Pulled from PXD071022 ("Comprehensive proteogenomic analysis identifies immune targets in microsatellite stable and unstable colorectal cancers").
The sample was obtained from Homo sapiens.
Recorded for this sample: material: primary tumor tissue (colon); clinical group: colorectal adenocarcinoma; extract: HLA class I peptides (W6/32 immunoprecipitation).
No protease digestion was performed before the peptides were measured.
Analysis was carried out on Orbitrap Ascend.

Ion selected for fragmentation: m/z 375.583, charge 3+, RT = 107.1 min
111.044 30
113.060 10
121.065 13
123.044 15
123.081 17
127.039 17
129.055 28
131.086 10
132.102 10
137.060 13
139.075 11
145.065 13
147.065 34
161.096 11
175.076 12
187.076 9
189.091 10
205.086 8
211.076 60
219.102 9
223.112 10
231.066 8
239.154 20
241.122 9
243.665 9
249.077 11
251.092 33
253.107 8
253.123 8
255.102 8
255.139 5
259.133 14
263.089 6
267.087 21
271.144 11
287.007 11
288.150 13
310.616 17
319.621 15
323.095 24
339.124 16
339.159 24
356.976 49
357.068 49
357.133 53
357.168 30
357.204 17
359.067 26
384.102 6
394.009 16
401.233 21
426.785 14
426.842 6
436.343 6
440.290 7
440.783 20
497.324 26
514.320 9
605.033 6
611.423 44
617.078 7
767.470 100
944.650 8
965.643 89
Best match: MRLLPRLLL
Confidence in the match: secure
Modified residues: none
Theoretical neutral mass: 1123.7264 Da
Bonds covered: 6 of 8
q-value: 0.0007
Protein match: Translocon-associated protein subunit alpha (SSR1, P43307)
Location: 1-9
Protein's organism: Homo sapiens
Neutral mass: 1123.727 Da
Order taken from the database: M1-R2, P5-R6
Peak annotations: 132.102 (y1), 611.423 (y5), 288.150 (b2), 401.233 (b3), 514.320 (b4), 767.470 (b6), 440.783 (b7^2+), 497.324 (b8^2+)